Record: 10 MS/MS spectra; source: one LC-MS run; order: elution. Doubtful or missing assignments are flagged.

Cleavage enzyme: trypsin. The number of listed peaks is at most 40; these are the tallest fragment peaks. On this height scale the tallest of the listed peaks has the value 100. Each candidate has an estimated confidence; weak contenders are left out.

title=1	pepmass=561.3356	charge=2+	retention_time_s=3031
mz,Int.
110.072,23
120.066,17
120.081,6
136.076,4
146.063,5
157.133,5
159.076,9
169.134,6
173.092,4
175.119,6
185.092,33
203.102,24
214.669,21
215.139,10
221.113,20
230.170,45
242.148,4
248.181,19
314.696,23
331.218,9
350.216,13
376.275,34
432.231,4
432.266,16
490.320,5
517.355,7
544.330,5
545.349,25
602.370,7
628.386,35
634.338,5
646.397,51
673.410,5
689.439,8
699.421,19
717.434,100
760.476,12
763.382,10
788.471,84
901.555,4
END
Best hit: [TMT6plex]-TTLTAAITT (0.99)
Intensity explained: 66%
Bonds covered: 8 of 8
Order not shown by the fragments: none
Peak assignments: 717.434 = b5; 788.471 = b6; 646.397 = b4; 230.170 = tag ion; 628.386 = b4-H2O; 545.349 = b3; 203.102 = y2-H2O; 221.113 = y2; 699.421 = b5-H2O; 120.066 = y1; 432.266 = b2; 760.476 = a6; 215.139 = internal TL; 331.218 = b1; 689.439 = a5; 517.355 = a3; 901.555 = b7; 173.092 = internal TA

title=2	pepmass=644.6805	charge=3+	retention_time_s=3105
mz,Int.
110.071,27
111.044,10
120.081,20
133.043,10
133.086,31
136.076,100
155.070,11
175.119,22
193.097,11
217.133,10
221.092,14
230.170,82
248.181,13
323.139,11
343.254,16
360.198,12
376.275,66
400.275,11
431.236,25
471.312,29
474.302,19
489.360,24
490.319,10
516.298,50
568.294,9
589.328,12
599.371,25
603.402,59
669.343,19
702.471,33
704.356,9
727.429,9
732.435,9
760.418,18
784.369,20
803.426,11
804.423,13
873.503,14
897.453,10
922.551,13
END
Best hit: [TMT6plex]-LGAQQC[Carbamidomethyl]QLVDDSLVR with an M+1 precursor (0.99)
Intensity explained: 29%
Bonds covered: 10 of 14
Order not shown by the fragments: C6-L8, S12-V14
Peak assignments: 230.170 = tag ion; 471.312 = b3; 599.371 = b4; 175.119 = y1; 474.302 = y4; 343.254 = b1; 804.423 = y7 13C; 589.328 = y5; 400.275 = b2; 803.426 = y7; 133.043 = immonium C(cam); 727.429 = b5; 704.356 = y6

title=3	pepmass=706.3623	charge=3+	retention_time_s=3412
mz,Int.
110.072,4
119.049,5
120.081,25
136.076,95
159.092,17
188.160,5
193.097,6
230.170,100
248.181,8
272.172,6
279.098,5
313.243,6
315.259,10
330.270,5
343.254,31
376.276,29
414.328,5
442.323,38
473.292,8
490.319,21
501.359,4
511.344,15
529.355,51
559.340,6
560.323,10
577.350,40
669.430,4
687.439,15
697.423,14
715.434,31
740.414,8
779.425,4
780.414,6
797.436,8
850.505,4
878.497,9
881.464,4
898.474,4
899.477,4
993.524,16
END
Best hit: not identified

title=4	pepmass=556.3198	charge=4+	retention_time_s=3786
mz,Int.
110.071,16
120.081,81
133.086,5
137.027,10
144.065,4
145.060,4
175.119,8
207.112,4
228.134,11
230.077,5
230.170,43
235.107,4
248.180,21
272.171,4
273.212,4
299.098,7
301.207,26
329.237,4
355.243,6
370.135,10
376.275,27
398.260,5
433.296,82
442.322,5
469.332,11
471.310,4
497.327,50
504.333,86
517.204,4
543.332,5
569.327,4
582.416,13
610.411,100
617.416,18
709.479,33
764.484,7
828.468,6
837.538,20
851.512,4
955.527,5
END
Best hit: [TMT6plex]-APVIVQFSN[Deamidated]GGASFIAGK[TMT6plex] (0.90)
Intensity explained: 83%
Bonds covered: 12 of 17
Order not shown by the fragments: F7-A12
Peak assignments: 610.411 = b4; 504.333 = y3; 433.296 = y2; 120.081 = immonium F; 497.327 = b3; 230.170 = tag ion; 709.479 = b5; 376.275 = y1; 301.207 = b1; 837.538 = b6; 617.416 = y4; 582.416 = a4; 228.134 = internal VQ; 469.332 = a3; 764.484 = y5; 398.260 = b2; 230.077 = internal N[Deamidated]GG; 851.512 = y6; 273.212 = a1; 207.112 = internal FS-CO; 235.107 = internal FS

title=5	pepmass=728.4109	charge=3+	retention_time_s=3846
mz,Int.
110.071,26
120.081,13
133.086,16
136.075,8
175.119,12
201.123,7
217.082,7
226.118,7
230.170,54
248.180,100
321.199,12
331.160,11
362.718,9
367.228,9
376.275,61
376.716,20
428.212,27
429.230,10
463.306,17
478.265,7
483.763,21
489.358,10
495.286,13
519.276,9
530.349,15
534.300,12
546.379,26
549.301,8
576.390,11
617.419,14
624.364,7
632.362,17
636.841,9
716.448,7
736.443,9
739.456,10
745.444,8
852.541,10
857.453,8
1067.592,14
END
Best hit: [TMT6plex]-M[Oxidation]AALIQ[Deamidated]SGLDLSPIITHR with an M+1 precursor (0.40) / [TMT6plex]-M[Oxidation]AALIQSGLDLSPIITHR with an M+2 precursor (0.15) / none of these (0.45)
A deamidated peptide is hard to tell from a heavier isotope of the unmodified one.
Peak assignments under the best match: 230.170 = tag ion; 110.071 = immonium H; 632.362 = b4; 175.119 = y1; 736.443 = y6; 519.276 = b3; 857.453 = b6-NH3; 745.444 = b5

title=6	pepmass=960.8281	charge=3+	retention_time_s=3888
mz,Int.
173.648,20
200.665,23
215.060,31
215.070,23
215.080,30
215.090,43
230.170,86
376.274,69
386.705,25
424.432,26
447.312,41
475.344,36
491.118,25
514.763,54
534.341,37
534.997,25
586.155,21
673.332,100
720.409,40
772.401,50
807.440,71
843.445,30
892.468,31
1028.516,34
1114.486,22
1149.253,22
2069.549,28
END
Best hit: [TMT6plex]-AEAGDVANAILDGTDAVM[Oxidation]LSGESAK[TMT6plex] with an M+1 precursor (0.45) / [TMT6plex]-AEAGDVANAIIDGTDAVM[Oxidation]LSGESAK[TMT6plex] with an M+1 precursor (0.45)
Leucine and isoleucine cannot be told apart here.
Peak assignments under the best match: 673.332 = b5; 230.170 = tag ion; 807.440 = y6; 376.274 = y1; 772.401 = b6; 447.312 = y2; 720.409 = y5; 534.341 = y3; 1028.516 = b9; 843.445 = b7

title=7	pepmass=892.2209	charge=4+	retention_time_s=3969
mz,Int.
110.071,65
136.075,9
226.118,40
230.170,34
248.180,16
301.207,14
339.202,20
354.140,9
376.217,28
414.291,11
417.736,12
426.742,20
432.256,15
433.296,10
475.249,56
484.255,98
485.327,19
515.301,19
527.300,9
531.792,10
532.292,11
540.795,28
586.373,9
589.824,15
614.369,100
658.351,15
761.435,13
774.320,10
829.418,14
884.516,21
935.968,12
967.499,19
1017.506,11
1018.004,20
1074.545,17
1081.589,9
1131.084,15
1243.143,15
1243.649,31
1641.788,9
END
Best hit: [TMT6plex]-AIAEHTDLPQILYNVPSRTGC[Carbamidomethyl]DLLPETVGR with an M+1 precursor (0.65) / [TMT6plex]-AIAEHTDLPQILYN[Deamidated]VPSRTGC[Carbamidomethyl]DLLPETVGR (0.15) / none of these (0.20)
A deamidated peptide is hard to tell from a heavier isotope of the unmodified one.
Peak assignments under the best match: 614.369 = b4; 484.255 = b7(2+); 110.071 = immonium H; 475.249 = b7-H2O(2+); 226.118 = internal PQ; 230.170 = tag ion; 1243.649 = y22(2+) 13C; 540.795 = b8(2+); 376.217 = b5(2+); 884.516 = y8; 1018.004 = y18(2+) 13C; 426.742 = b6(2+); 339.202 = internal LPQ; 485.327 = b3; 967.499 = b7; 1243.143 = y22(2+); 658.351 = y6; 432.256 = y4; 301.207 = b1; 829.418 = y15(2+); 935.968 = y17(2+); 417.736 = b6-H2O(2+); 1017.506 = y18(2+); 414.291 = b2; 532.292 = b8-H2O(2+) 13C; 531.792 = b8-H2O(2+); 136.075 = immonium Y; 586.373 = a4; 354.140 = internal HTD

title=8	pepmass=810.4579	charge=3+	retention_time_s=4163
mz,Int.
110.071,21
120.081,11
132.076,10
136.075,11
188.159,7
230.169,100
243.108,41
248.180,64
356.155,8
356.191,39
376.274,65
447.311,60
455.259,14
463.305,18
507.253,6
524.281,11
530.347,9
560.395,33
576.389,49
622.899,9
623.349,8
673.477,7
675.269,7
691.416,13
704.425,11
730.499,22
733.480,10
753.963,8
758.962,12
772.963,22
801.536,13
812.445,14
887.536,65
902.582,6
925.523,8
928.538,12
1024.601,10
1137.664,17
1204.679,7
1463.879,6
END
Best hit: NQLVVSVPSGNFGDLTAGLLAK[TMT6plex] (0.90)
Intensity explained: 50%
Bonds covered: 10 of 21
Order not shown by the fragments: N1-Q2, V5-L15
Peak assignments: 230.169 = tag ion; 376.274 = y1; 447.311 = y2; 243.108 = b2; 356.191 = b3; 560.395 = y3; 730.499 = y5; 455.259 = b4; 801.536 = y6; 120.081 = immonium F; 623.349 = b6-H2O; 356.155 = internal PSGN; 673.477 = y4; 902.582 = y7

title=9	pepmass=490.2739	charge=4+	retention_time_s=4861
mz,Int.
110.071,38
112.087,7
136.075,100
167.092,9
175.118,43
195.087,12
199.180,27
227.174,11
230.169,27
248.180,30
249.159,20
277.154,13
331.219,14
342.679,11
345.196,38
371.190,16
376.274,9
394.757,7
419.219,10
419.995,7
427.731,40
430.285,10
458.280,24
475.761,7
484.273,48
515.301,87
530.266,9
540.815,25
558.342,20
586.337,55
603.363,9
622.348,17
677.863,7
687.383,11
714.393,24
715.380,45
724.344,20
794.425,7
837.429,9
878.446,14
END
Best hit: [TMT6plex]-DIGAQ[Deamidated]YIIIGHSERR (0.75) / [TMT6plex]-DIGAQYIIIGHSERR with an M+1 precursor (0.25)
A deamidated peptide is hard to tell from a heavier isotope of the unmodified one.
Peak assignments under the best match: 136.075 = immonium Y; 515.301 = b3; 586.337 = b4; 484.273 = y8(2+); 715.380 = b5; 175.118 = y1; 427.731 = y7(2+); 110.071 = immonium H; 345.196 = b1; 199.180 = internal II-CO; 230.169 = tag ion; 540.815 = y9(2+); 458.280 = b2; 724.344 = y6-NH3; 558.342 = a4; 249.159 = internal YI-CO; 622.348 = y10(2+); 371.190 = y6(2+); 878.446 = b6; 331.219 = y2; 277.154 = internal YI; 195.087 = internal GH; 342.679 = y5(2+); 227.174 = internal II; 687.383 = a5; 419.219 = y7-NH3(2+); 430.285 = a2; 167.092 = internal GH-CO; 530.266 = y4-NH3; 837.429 = y7-NH3; 112.087 = immonium R-NH3; 677.863 = y11-H2O(2+); 475.761 = y8-NH3(2+)

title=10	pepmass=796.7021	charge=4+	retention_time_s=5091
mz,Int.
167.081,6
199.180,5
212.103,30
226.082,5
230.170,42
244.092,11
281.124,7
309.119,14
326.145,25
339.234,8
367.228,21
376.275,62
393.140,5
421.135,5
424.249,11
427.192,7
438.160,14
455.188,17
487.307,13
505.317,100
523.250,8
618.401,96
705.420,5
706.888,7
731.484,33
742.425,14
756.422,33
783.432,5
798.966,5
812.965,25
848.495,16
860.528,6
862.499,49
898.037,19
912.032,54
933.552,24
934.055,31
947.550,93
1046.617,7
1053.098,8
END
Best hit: [TMT6plex]-HGPLALIDAD[Carbamidomethyl]MPVIVVAPNNELLEK[TMT6plex] (0.50) / [TMT6plex]-HGPLALIDADM[Carbamidomethyl]PVIVVAPNNELLEK[TMT6plex] (0.10) / [TMT6plex]-HGPLALID[Carbamidomethyl]ADMPVIVVAPNNELLEK[TMT6plex] (0.05) / none of these (0.35)
The fragments leave the site open.
Peak assignments under the best match: 505.317 = y2; 618.401 = y3; 376.275 = y1; 230.170 = tag ion; 731.484 = y4; 326.145 = internal PNN; 367.228 = b1; 455.188 = internal PNNE; 487.307 = y2-H2O; 424.249 = b2; 339.234 = a1; 1046.617 = b8; 860.528 = y5; 705.420 = b5